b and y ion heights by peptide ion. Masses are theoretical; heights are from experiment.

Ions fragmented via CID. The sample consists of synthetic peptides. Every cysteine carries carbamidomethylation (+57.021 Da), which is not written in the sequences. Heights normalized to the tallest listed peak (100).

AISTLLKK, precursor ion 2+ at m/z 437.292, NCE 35
147.113|3 y1
185.128|14 b2
251.192|1 y4^2
272.160|3 b3
275.208|2 y2
301.715|1 y5^2
345.231|18 y6^2
364.239|1 b7^2
373.208|1 b4
388.292|5 y3
401.773|11 y7^2
486.292|3 b5
501.376|4 y4
599.376|4 b6
602.424|9 y5
689.456|100 y6
727.471|2 b7
802.540|1 y7

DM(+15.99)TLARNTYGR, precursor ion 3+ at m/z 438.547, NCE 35
175.119|1 y1
198.106|1 y3^2
232.140|3 y2
248.629|1 y4^2
263.070|30 b2
305.651|1 y5^2
352.673|6 b6^2
364.117|9 b3
383.701|11 y6^2
395.204|18 y3
409.695|8 b7^2
419.220|45 y7^2
460.219|13 b8^2
475.762|27 y8^2
477.201|5 b4
496.251|4 y4
526.286|100 y9^2
541.750|1 b9^2
548.238|2 b5
570.261|1 b10^2
610.294|4 y5
704.340|1 b6
766.395|1 y6
818.383|1 b7
919.430|1 b8

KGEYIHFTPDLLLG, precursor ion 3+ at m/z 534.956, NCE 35
186.124|1 b2
189.123|4 y2
239.618|1 b4^2
302.207|1 y3
315.166|1 b3
364.690|1 b6^2
415.292|1 y4
438.224|1 b7^2
478.230|1 b4
488.748|1 b8^2
506.777|1 y9^2
530.318|1 y5
563.319|1 y10^2
591.314|1 b5
594.788|1 b10^2
627.371|1 y6
644.850|1 y11^2
651.330|6 b11^2
707.872|100 b12^2
728.373|1 b6
728.419|1 y7
737.882|1 y13^2
764.414|2 b13^2
875.441|1 b7
875.487|1 y8
976.489|1 b8
1188.568|1 b10
1301.652|1 b11

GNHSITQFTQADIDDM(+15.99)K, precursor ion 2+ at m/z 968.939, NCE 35
294.148|15 y2
309.131|3 b3
396.163|8 b4
409.175|13 y3
443.214|1 b8^2
476.208|1 y8^2
509.247|14 b5
524.202|22 y4
593.286|3 b11^2
600.266|2 y10^2
610.294|11 b6
637.286|35 y5
664.295|1 y11^2
707.341|1 b13^2
714.819|2 y12^2
738.353|21 b7
752.313|27 y6
771.361|2 y13^2
822.368|5 b15^2
823.350|33 y7
883.407|63 y15^2
885.421|44 b8
895.886|6 b16^2
940.428|2 y16^2
951.409|100 y8
986.469|12 b9
1052.456|47 y9
1114.528|19 b10
1185.565|27 b11
1199.525|36 y10
1300.592|41 b12
1327.583|16 y11
1413.676|30 b13
1428.631|78 y12
1528.703|21 b14
1541.715|16 y13
1628.747|20 y14
1643.730|41 b15
1765.806|1 y15
1790.765|1 b16

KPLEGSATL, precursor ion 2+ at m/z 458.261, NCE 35
132.102|7 y1
226.155|75 b2
233.150|10 y2
263.155|1 b5^2
304.187|1 y3
339.239|23 b3
342.190|22 b7^2
391.219|6 y4
392.714|100 b8^2
448.240|1 y5
468.282|6 b4
525.303|4 b5
577.283|1 y6
612.335|1 b6
683.372|21 b7
690.367|19 y7
784.420|13 b8
787.420|1 y8

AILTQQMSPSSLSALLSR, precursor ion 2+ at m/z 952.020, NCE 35
298.213|1 b3
375.235|9 y3
399.260|3 b4
467.272|1 y9^2
488.319|8 y4
515.798|1 y10^2
527.319|3 b5
559.314|7 y11^2
559.356|7 y5
646.388|21 y6
655.377|8 b6
688.864|1 y13^2
752.893|4 y14^2
759.472|6 y7
786.418|18 b7
803.417|15 y15^2
846.504|7 y8
859.959|17 y16^2
873.450|22 b8
916.501|1 y17^2
933.536|7 y9
970.503|1 b9
1030.589|100 y10
1057.535|3 b10
1117.621|79 y11
1144.567|2 b11
1248.662|38 y12
1257.651|8 b12
1344.683|4 b13
1376.720|22 y13
1415.720|5 b14
1504.779|6 y14
1528.804|8 b15
1605.827|3 y15
1641.888|8 b16
1718.911|1 y16
1728.920|2 b17

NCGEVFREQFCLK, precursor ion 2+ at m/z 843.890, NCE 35
260.197|4 y2
275.081|6 b2
332.102|2 b3
420.228|15 y3
432.195|4 b7^2
461.145|6 b4
560.213|31 b5
564.287|10 y8^2
567.296|12 y4
634.280|33 b10^2
678.342|11 y10^2
695.354|100 y5
706.853|38 y11^2
707.282|38 b6
714.295|18 b11^2
770.837|18 b12^2
786.869|40 y12^2
824.397|22 y6
863.383|11 b7
980.498|6 y7
992.425|19 b8
1120.484|16 b9
1127.567|14 y8
1226.635|8 y9
1267.552|19 b10
1355.678|2 y10
1412.699|35 y11
1427.583|15 b11
1540.667|13 b12

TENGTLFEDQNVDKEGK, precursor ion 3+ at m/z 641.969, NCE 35
204.134|1 y2
231.098|7 b2
231.140|7 y4^2
333.177|1 y3
338.187|1 y6^2
345.140|1 b3
395.209|1 y7^2
402.162|1 b4
459.238|1 y8^2
461.272|1 y4
503.210|1 b5
516.751|1 y9^2
576.299|1 y5
581.273|2 y10^2
616.294|1 b6
654.807|6 y11^2
675.367|1 y6
711.349|6 y12^2
761.873|3 y13^2
763.362|1 b7
789.410|1 y7
790.384|9 y14^2
796.365|1 b14^2
847.405|100 y15^2
860.887|1 b15^2
892.405|1 b8
911.926|3 y16^2
917.469|4 y8
1007.432|1 b9
1032.496|1 y9
1135.490|1 b10
1161.538|1 y10
1249.533|1 b11
1308.607|1 y11
1348.602|1 b12
1421.691|1 y12
1463.629|1 b13

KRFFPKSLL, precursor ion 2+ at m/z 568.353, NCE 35
245.186|4 y2
279.186|1 y5^2
285.203|2 b2
290.174|1 b4^2
332.218|2 y3
338.700|3 b5^2
402.748|36 b6^2
426.255|4 y7^2
432.272|2 b3
446.264|17 b7^2
460.313|3 y4
502.806|100 b8^2
504.305|5 y8^2
557.366|13 y5
579.340|19 b4
676.393|5 b5
704.434|1 y6
804.488|35 b6
851.503|3 y7
891.520|5 b7
1004.604|1 b8
1007.604|1 y8

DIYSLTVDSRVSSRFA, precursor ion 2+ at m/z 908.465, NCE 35
392.182|2 b3
393.224|1 y3
455.249|46 y8^2
479.214|2 b4
480.257|3 y4
512.762|2 y9^2
562.296|2 y10^2
567.289|6 y5
592.298|1 b5
612.820|3 y11^2
625.325|1 b11^2
666.357|8 y6
669.362|3 y12^2
693.345|3 b6
712.878|3 y13^2
790.407|13 b14^2
792.414|6 b7
794.410|8 y14^2
822.458|3 y7
850.952|100 y15^2
863.942|14 b15^2
909.490|1 y8
994.473|1 b9
1024.517|3 y9
1123.585|2 y10
1150.574|4 b10
1224.633|2 y11
1249.642|3 b11
1336.674|2 b12
1337.717|1 y12
1423.706|1 b13
1424.749|1 y13
1579.807|1 b14
1587.812|1 y14
1726.876|1 b15

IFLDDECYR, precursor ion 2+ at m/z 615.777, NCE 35
175.119|1 y1
261.160|32 b2
314.131|1 y4^2
338.182|3 y2
374.244|6 b3
429.158|1 y6^2
485.700|13 y7^2
489.271|5 b4
498.213|7 y3
559.235|15 y8^2
604.298|5 b5
627.255|9 y4
733.340|2 b6
742.282|16 y5
857.309|46 y6
893.371|1 b7
970.393|100 y7
1056.434|2 b8
1117.462|6 y8